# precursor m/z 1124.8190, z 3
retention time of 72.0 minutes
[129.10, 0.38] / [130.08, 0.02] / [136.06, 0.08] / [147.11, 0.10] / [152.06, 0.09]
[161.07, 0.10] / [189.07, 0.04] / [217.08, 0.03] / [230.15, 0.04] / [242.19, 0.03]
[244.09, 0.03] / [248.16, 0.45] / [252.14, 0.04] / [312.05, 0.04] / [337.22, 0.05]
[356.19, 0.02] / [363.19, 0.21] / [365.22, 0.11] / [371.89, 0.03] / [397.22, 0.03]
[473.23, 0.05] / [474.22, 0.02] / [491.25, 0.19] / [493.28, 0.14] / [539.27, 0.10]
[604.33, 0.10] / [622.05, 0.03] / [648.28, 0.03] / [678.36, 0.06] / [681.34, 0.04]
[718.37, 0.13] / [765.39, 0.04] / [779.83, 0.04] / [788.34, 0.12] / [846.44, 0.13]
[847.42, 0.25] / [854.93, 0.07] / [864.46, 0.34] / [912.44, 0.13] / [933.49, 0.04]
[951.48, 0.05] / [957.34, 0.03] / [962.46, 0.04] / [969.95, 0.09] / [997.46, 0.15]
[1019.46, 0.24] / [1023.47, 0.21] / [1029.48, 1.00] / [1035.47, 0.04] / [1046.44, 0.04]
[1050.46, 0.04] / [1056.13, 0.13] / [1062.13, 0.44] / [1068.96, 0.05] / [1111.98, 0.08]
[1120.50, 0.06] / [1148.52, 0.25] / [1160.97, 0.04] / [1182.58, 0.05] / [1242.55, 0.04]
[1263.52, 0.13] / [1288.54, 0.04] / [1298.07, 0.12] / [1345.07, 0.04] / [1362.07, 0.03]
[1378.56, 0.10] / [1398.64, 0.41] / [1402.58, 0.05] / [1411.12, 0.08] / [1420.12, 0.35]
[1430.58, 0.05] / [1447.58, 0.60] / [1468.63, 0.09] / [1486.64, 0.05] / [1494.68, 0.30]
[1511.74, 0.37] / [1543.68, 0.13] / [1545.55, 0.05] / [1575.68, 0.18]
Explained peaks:
147.11	y1
248.16	y2
363.19	y3
491.25	y4
604.33	y5
718.37	y6
847.42	y7
962.46	y8
1019.46	y9
1148.52	y10
1263.52	y11
1378.56	y12
1545.55	y13
1160.97	y21^2
1062.13	y30^3
189.07	b2
681.34	b7
129.10	y1-18
230.15	y2-18
473.23	y4-18
474.22	y4-17
1447.58	y13-98
1575.68	y14-98
788.34	y14-98^2
1111.98	y21-98^2
1486.64	y28-18^2
1543.68	y30-98^2
1046.44	b21-18^2
161.07	a2
252.14	PPG internal
365.22	PPGL internal
493.28	PPGLQ internal
Matches: {"GMPPGLQGQSVSSGSSEIKS(+79.97)DDEGDENLQDTK": "secure, 99%"}
Mods: phosphorylation on S20 | Precursor error: +0.1 ppm | Share of listed intensity explained: 48% | Bonds covered: 16 of 31 | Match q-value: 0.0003 | Order not shown by the fragments: G1-M2, P3-Q7, G8-V11, S12-K19

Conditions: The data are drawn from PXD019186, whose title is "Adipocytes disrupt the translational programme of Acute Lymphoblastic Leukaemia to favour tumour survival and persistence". Species of origin: Homo sapiens. Protease: trypsin. The peptides were measured on Q Exactive.